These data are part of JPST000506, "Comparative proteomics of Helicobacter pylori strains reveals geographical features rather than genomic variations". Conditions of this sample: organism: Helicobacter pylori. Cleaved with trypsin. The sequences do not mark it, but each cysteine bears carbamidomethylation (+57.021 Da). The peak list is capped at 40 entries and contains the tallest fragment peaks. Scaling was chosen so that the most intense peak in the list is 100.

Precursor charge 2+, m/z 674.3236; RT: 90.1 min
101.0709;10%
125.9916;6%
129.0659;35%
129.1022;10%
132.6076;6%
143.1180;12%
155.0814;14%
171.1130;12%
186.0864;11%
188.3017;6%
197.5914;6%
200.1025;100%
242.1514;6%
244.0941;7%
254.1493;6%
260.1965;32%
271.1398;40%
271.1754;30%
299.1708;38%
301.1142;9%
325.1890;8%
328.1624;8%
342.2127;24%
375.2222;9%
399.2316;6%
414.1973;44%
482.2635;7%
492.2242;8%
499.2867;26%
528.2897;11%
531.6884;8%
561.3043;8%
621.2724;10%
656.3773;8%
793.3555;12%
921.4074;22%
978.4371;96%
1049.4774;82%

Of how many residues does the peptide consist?
The peptide has 15 residues.

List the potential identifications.
GAAVAGGATAESEEK
Assignment confidence: secure

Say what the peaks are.
200.1025	b3
978.4371	y10
1049.4774	y11
299.1708	b4
129.0659	b2
271.1754	a4
921.4074	y9
143.1180	int. AV-CO
793.3555	y7
171.1130	int. AV
186.0864	int. AGG
129.1022	y1-H2O
101.0709	a2
621.2724	y5
492.2242	y4
242.1514	int. AAV